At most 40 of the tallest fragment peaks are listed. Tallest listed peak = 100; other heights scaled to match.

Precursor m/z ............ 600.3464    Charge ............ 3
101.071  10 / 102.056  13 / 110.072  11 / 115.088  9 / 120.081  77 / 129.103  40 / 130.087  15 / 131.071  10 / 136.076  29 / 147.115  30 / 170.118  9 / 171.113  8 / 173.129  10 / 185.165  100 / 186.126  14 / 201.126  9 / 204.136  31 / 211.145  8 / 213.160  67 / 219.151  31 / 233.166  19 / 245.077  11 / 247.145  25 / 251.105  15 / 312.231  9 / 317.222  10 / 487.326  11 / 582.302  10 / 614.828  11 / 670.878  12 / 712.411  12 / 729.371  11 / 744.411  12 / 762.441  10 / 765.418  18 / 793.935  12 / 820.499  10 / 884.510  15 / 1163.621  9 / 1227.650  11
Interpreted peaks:
* 102.056 = Imm-E
* 110.072 = Imm-H
* 120.081 = Imm-F
* 129.103 = y1-H2O
* 130.087 = y1-NH3
* 147.115 = y1
* 171.113 = int. LG
* 185.165 = a2
* 186.126 = y2-H2O
* 204.136 = y2
* 213.160 = b2
* 219.151 = int. VF-CO
* 245.077 = int. DE
* 247.145 = int. VF
* 312.231 = b3
* 317.222 = y3
* 487.326 = y5
* 670.878 = y12²⁺
* 712.411 = y13-CH4SO²⁺
* 744.411 = y13²⁺
* 793.935 = y14²⁺
* 884.510 = y8
* 1227.650 = y11
Candidate peptides:
1) VIVFIDEVHM[Oxidation]LLGLGK: 0.99
PTMs: oxidation on M10
Error: +6.2 ppm
Bonds covered: 9 of 15
Protein match: Heat shock protein 78, mitochondrial (HSP78, P33416)
Precursor neutral mass: 1798.017 Da
Residues whose order the peaks leave open: V1-I2, D6-V8, H9-L11, L12-G13

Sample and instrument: Organism(s): Saccharomyces cerevisiae. Sample details: material: mitochondria; genotype: fmp40 deletion; method: Orbitrap Exploris 480, DDA positive mode. Digestion protease: trypsin. MS/MS fragmentation: HCD.